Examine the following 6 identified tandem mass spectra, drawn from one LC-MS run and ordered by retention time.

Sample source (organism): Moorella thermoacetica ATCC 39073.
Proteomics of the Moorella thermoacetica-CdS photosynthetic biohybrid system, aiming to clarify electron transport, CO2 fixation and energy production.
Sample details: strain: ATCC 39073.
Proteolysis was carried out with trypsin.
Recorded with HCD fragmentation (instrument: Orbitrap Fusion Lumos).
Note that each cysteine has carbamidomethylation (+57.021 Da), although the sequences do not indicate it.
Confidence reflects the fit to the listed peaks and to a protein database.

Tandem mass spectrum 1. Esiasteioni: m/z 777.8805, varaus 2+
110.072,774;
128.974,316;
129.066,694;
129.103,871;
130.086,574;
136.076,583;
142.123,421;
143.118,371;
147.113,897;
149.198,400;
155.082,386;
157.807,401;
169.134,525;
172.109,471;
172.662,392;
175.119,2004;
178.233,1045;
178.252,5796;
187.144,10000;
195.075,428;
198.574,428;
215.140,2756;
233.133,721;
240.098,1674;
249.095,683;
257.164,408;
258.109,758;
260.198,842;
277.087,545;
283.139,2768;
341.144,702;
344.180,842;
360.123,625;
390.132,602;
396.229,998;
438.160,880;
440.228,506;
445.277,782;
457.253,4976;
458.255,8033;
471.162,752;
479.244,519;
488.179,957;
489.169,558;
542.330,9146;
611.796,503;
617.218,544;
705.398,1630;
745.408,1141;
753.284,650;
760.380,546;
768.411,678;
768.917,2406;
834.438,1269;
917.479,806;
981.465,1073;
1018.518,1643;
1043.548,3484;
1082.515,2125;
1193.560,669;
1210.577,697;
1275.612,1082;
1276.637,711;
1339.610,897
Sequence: TIEQTM(+15.99)EYPGQIK via the M+1 peak, probability 99%
Intensity explained: 44%
Residues whose order the peaks leave open: T1-I2, G10-Q11
Peak identities:
110.072,774 "n/a";
128.974,316 "n/a";
129.066,694 "n/a";
129.103,871 "y1-18";
130.086,574 "y1-17";
136.076,583 "Y immonium";
142.123,421 "n/a";
143.118,371 "n/a";
147.113,897 "y1";
149.198,400 "n/a";
155.082,386 "n/a";
157.807,401 "n/a";
169.134,525 "n/a";
172.109,471 "n/a";
172.662,392 "n/a";
175.119,2004 "n/a";
178.233,1045 "n/a";
178.252,5796 "n/a";
187.144,10000 "a2";
195.075,428 "n/a";
198.574,428 "n/a";
215.140,2756 "b2";
233.133,721 "n/a";
240.098,1674 "n/a";
249.095,683 "n/a";
257.164,408 "n/a";
258.109,758 "n/a";
260.198,842 "y2";
277.087,545 "n/a";
283.139,2768 "int PGQ";
341.144,702 "n/a";
344.180,842 "b3";
360.123,625 "n/a";
390.132,602 "n/a";
396.229,998 "n/a";
438.160,880 "n/a";
440.228,506 "n/a";
445.277,782 "y4";
457.253,4976 "n/a";
458.255,8033 "n/a";
471.162,752 "n/a";
479.244,519 "n/a";
488.179,957 "n/a";
489.169,558 "n/a";
542.330,9146 "y5";
611.796,503 "n/a";
617.218,544 "n/a";
705.398,1630 "y6";
745.408,1141 "n/a";
753.284,650 "n/a";
760.380,546 "n/a";
768.411,678 "n/a";
768.917,2406 "n/a";
834.438,1269 "y7";
917.479,806 "y8-64";
981.465,1073 "y8";
1018.518,1643 "y9-64";
1043.548,3484 "n/a";
1082.515,2125 "y9";
1193.560,669 "y10-17";
1210.577,697 "y10";
1275.612,1082 "n/a";
1276.637,711 "n/a";
1339.610,897 "y11"

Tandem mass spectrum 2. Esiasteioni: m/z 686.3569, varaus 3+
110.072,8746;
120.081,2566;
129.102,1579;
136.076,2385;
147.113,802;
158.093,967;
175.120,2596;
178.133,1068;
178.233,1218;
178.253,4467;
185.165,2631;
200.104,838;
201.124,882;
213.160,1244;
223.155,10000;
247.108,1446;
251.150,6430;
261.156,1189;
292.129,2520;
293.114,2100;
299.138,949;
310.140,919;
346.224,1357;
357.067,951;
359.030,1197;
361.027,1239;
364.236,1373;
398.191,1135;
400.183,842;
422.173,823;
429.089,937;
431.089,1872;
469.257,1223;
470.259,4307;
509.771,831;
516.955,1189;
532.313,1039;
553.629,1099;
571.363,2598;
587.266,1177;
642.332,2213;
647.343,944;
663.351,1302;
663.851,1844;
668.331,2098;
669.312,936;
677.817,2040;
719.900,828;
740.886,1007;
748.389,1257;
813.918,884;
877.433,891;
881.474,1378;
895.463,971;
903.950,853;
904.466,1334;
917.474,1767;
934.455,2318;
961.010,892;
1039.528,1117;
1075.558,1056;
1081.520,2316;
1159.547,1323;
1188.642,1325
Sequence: HIITSSIEHHAVLHTAQY, probability 85%
Intensity explained: 40%
Cleavage: one end was not made by the enzyme
Residues whose order the peaks leave open: H1-I2, T4-E8, H10-V12, H14-A16, Q17-Y18
Peak identities:
110.072,8746 "H immonium";
120.081,2566 "n/a";
129.102,1579 "n/a";
136.076,2385 "Y immonium";
147.113,802 "n/a";
158.093,967 "n/a";
175.120,2596 "n/a";
178.133,1068 "n/a";
178.233,1218 "n/a";
178.253,4467 "n/a";
185.165,2631 "n/a";
200.104,838 "n/a";
201.124,882 "n/a";
213.160,1244 "n/a";
223.155,10000 "a2";
247.108,1446 "n/a";
251.150,6430 "b2";
261.156,1189 "n/a";
292.129,2520 "y2-18";
293.114,2100 "y2-17";
299.138,949 "n/a";
310.140,919 "y2";
346.224,1357 "b3-18";
357.067,951 "n/a";
359.030,1197 "n/a";
361.027,1239 "n/a";
364.236,1373 "b3";
398.191,1135 "n/a";
400.183,842 "n/a";
422.173,823 "n/a";
429.089,937 "n/a";
431.089,1872 "n/a";
469.257,1223 "n/a";
470.259,4307 "n/a";
509.771,831 "b9(2+)";
516.955,1189 "n/a";
532.313,1039 "n/a";
553.629,1099 "n/a";
571.363,2598 "n/a";
587.266,1177 "n/a";
642.332,2213 "n/a";
647.343,944 "n/a";
663.351,1302 "b12(2+)";
663.851,1844 "b12(2+) 13C";
668.331,2098 "n/a";
669.312,936 "n/a";
677.817,2040 "n/a";
719.900,828 "b13(2+)";
740.886,1007 "n/a";
748.389,1257 "n/a";
813.918,884 "n/a";
877.433,891 "n/a";
881.474,1378 "b8";
895.463,971 "y16-17(2+)";
903.950,853 "y16(2+)";
904.466,1334 "n/a";
917.474,1767 "n/a";
934.455,2318 "n/a";
961.010,892 "n/a";
1039.528,1117 "y9";
1075.558,1056 "n/a";
1081.520,2316 "n/a";
1159.547,1323 "y10-17";
1188.642,1325 "n/a"

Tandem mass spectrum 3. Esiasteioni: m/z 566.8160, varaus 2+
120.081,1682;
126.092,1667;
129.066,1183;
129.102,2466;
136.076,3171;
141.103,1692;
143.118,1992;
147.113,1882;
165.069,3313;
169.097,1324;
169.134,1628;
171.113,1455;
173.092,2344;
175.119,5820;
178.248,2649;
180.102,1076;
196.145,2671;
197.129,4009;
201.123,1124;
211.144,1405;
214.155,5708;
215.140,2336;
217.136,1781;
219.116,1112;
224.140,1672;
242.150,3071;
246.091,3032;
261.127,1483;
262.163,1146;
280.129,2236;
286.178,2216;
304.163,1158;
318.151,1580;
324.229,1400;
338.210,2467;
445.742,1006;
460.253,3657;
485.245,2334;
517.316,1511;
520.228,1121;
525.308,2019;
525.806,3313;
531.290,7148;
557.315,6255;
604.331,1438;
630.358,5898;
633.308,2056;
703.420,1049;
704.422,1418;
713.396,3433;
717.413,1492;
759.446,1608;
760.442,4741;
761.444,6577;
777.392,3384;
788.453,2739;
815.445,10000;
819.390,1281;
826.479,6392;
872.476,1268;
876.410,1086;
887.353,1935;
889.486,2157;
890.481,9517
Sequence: QILM(+15.99)VAGVER via the M+1 peak, probability 99%
Intensity explained: 41%
Residues whose order the peaks leave open: Q1-I2, G7-V8
Peak identities:
120.081,1682 "n/a";
126.092,1667 "n/a";
129.066,1183 "n/a";
129.102,2466 "n/a";
136.076,3171 "n/a";
141.103,1692 "n/a";
143.118,1992 "n/a";
147.113,1882 "n/a";
165.069,3313 "n/a";
169.097,1324 "n/a";
169.134,1628 "n/a";
171.113,1455 "n/a";
173.092,2344 "n/a";
175.119,5820 "y1";
178.248,2649 "n/a";
180.102,1076 "n/a";
196.145,2671 "n/a";
197.129,4009 "n/a";
201.123,1124 "n/a";
211.144,1405 "n/a";
214.155,5708 "a2";
215.140,2336 "n/a";
217.136,1781 "n/a";
219.116,1112 "n/a";
224.140,1672 "b2-18";
242.150,3071 "b2";
246.091,3032 "n/a";
261.127,1483 "n/a";
262.163,1146 "n/a";
280.129,2236 "n/a";
286.178,2216 "n/a";
304.163,1158 "y2";
318.151,1580 "int M(+15.99)VA";
324.229,1400 "n/a";
338.210,2467 "b3-17";
445.742,1006 "y8(2+)";
460.253,3657 "y4";
485.245,2334 "b4-17";
517.316,1511 "n/a";
520.228,1121 "n/a";
525.308,2019 "n/a";
525.806,3313 "n/a";
531.290,7148 "y5";
557.315,6255 "precursor-18(2+)";
604.331,1438 "n/a";
630.358,5898 "y6";
633.308,2056 "n/a";
703.420,1049 "n/a";
704.422,1418 "n/a";
713.396,3433 "y7-64";
717.413,1492 "n/a";
759.446,1608 "n/a";
760.442,4741 "n/a";
761.444,6577 "n/a";
777.392,3384 "y7";
788.453,2739 "n/a";
815.445,10000 "n/a";
819.390,1281 "n/a";
826.479,6392 "y8-64";
872.476,1268 "y8-18";
876.410,1086 "n/a";
887.353,1935 "n/a";
889.486,2157 "n/a";
890.481,9517 "y8"

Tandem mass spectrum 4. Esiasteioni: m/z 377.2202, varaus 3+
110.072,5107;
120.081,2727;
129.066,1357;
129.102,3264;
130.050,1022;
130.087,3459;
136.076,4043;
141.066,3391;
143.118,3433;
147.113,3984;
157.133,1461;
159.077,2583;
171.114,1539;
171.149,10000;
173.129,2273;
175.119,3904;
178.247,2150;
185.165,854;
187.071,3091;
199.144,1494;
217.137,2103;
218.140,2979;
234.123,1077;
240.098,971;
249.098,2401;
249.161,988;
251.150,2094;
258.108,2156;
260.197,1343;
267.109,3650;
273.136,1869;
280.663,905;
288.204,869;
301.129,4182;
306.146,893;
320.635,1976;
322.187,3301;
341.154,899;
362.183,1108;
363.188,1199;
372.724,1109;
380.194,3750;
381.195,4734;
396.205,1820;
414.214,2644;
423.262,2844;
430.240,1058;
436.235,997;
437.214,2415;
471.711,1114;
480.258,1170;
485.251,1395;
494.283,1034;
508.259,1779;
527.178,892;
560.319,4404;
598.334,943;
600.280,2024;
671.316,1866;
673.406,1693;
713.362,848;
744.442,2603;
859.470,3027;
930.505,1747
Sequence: VVADALHYLK via the M+1 peak, probability 99%
Intensity explained: 44%
Residues whose order the peaks leave open: none
Peak identities:
110.072,5107 "H immonium";
120.081,2727 "n/a";
129.066,1357 "n/a";
129.102,3264 "y1-18";
130.050,1022 "n/a";
130.087,3459 "y1-17";
136.076,4043 "Y immonium";
141.066,3391 "n/a";
143.118,3433 "n/a";
147.113,3984 "y1";
157.133,1461 "n/a";
159.077,2583 "n/a";
171.114,1539 "n/a";
171.149,10000 "a2";
173.129,2273 "n/a";
175.119,3904 "n/a";
178.247,2150 "n/a";
185.165,854 "n/a";
187.071,3091 "n/a";
199.144,1494 "b2";
217.137,2103 "n/a";
218.140,2979 "n/a";
234.123,1077 "n/a";
240.098,971 "n/a";
249.098,2401 "n/a";
249.161,988 "n/a";
251.150,2094 "n/a";
258.108,2156 "int ADA";
260.197,1343 "y2";
267.109,3650 "n/a";
273.136,1869 "n/a";
280.663,905 "y4(2+)";
288.204,869 "n/a";
301.129,4182 "n/a";
306.146,893 "n/a";
320.635,1976 "n/a";
322.187,3301 "int ALH";
341.154,899 "n/a";
362.183,1108 "n/a";
363.188,1199 "n/a";
372.724,1109 "y6(2+)";
380.194,3750 "n/a";
381.195,4734 "n/a";
396.205,1820 "n/a";
414.214,2644 "int LHY";
423.262,2844 "y3";
430.240,1058 "y7(2+)";
436.235,997 "n/a";
437.214,2415 "int DALH";
471.711,1114 "n/a";
480.258,1170 "n/a";
485.251,1395 "int ALHY";
494.283,1034 "n/a";
508.259,1779 "n/a";
527.178,892 "n/a";
560.319,4404 "y4";
598.334,943 "n/a";
600.280,2024 "n/a";
671.316,1866 "n/a";
673.406,1693 "y5";
713.362,848 "n/a";
744.442,2603 "y6";
859.470,3027 "y7";
930.505,1747 "y8"

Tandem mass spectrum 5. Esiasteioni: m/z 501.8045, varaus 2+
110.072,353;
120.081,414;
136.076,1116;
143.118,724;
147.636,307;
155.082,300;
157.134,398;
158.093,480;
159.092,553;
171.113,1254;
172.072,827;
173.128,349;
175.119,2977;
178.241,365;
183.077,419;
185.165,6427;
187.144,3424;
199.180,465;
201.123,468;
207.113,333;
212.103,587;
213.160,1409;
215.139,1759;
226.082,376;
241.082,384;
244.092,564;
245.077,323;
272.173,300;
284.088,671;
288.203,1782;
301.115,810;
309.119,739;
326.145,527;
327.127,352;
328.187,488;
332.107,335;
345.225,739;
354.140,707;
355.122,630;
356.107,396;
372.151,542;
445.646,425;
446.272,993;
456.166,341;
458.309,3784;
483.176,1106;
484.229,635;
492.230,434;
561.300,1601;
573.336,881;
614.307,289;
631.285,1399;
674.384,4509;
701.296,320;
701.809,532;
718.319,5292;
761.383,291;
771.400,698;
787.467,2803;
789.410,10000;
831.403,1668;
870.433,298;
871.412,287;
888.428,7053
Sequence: TLLIDLSAR via the M+1 peak, probability 99%
Intensity explained: 23%
Residues whose order the peaks leave open: T1-L2, L6-A8
Peak identities:
110.072,353 "n/a";
120.081,414 "n/a";
136.076,1116 "n/a";
143.118,724 "n/a";
147.636,307 "n/a";
155.082,300 "n/a";
157.134,398 "n/a";
158.093,480 "y1-17";
159.092,553 "n/a";
171.113,1254 "n/a";
172.072,827 "n/a";
173.128,349 "n/a";
175.119,2977 "y1";
178.241,365 "n/a";
183.077,419 "n/a";
185.165,6427 "n/a";
187.144,3424 "a2";
199.180,465 "n/a";
201.123,468 "n/a";
207.113,333 "n/a";
212.103,587 "n/a";
213.160,1409 "n/a";
215.139,1759 "b2";
226.082,376 "n/a";
241.082,384 "n/a";
244.092,564 "n/a";
245.077,323 "n/a";
272.173,300 "n/a";
284.088,671 "n/a";
288.203,1782 "n/a";
301.115,810 "n/a";
309.119,739 "n/a";
326.145,527 "n/a";
327.127,352 "n/a";
328.187,488 "n/a";
332.107,335 "n/a";
345.225,739 "n/a";
354.140,707 "n/a";
355.122,630 "n/a";
356.107,396 "n/a";
372.151,542 "n/a";
445.646,425 "n/a";
446.272,993 "y4";
456.166,341 "n/a";
458.309,3784 "n/a";
483.176,1106 "n/a";
484.229,635 "n/a";
492.230,434 "n/a";
561.300,1601 "y5";
573.336,881 "n/a";
614.307,289 "n/a";
631.285,1399 "n/a";
674.384,4509 "y6";
701.296,320 "n/a";
701.809,532 "n/a";
718.319,5292 "n/a";
761.383,291 "n/a";
771.400,698 "n/a";
787.467,2803 "y7";
789.410,10000 "n/a";
831.403,1668 "n/a";
870.433,298 "n/a";
871.412,287 "n/a";
888.428,7053 "n/a"

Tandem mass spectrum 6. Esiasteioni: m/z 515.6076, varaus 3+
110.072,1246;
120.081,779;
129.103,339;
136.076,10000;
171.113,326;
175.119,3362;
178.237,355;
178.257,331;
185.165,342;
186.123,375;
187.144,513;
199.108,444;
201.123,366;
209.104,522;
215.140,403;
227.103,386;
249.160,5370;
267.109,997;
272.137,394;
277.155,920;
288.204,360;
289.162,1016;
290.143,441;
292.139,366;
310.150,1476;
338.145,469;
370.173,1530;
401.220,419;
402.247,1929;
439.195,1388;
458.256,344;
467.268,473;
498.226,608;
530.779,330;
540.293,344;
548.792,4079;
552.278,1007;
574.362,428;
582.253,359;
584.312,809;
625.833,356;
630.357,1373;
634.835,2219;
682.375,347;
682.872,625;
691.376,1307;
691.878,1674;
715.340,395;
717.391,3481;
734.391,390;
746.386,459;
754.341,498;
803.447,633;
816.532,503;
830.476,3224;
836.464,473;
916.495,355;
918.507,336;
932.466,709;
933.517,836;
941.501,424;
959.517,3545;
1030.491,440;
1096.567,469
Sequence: YLTAHELSDLLNR, probability 99%
Intensity explained: 77%
Cleavage: one end was not made by the enzyme
Residues whose order the peaks leave open: none
Peak identities:
110.072,1246 "H immonium";
120.081,779 "n/a";
129.103,339 "n/a";
136.076,10000 "Y immonium";
171.113,326 "n/a";
175.119,3362 "y1";
178.237,355 "n/a";
178.257,331 "n/a";
185.165,342 "n/a";
186.123,375 "n/a";
187.144,513 "int LT-28";
199.108,444 "n/a";
201.123,366 "int LS";
209.104,522 "int AH";
215.140,403 "int LT";
227.103,386 "n/a";
249.160,5370 "a2";
267.109,997 "int HE";
272.137,394 "y2-17";
277.155,920 "b2";
288.204,360 "n/a";
289.162,1016 "y2";
290.143,441 "n/a";
292.139,366 "int TAH-18";
310.150,1476 "int TAH";
338.145,469 "int AHE";
370.173,1530 "n/a";
401.220,419 "n/a";
402.247,1929 "y3";
439.195,1388 "int TAHE";
458.256,344 "n/a";
467.268,473 "n/a";
498.226,608 "n/a";
530.779,330 "n/a";
540.293,344 "n/a";
548.792,4079 "y9(2+)";
552.278,1007 "n/a";
574.362,428 "n/a";
582.253,359 "n/a";
584.312,809 "y10(2+)";
625.833,356 "y11-18(2+)";
630.357,1373 "y5";
634.835,2219 "y11(2+)";
682.375,347 "y12-18(2+)";
682.872,625 "n/a";
691.376,1307 "y12(2+)";
691.878,1674 "y12(2+) 13C";
715.340,395 "b6";
717.391,3481 "y6";
734.391,390 "n/a";
746.386,459 "n/a";
754.341,498 "n/a";
803.447,633 "n/a";
816.532,503 "n/a";
830.476,3224 "y7";
836.464,473 "n/a";
916.495,355 "n/a";
918.507,336 "n/a";
932.466,709 "n/a";
933.517,836 "n/a";
941.501,424 "y8-18";
959.517,3545 "y8";
1030.491,440 "b9";
1096.567,469 "y9"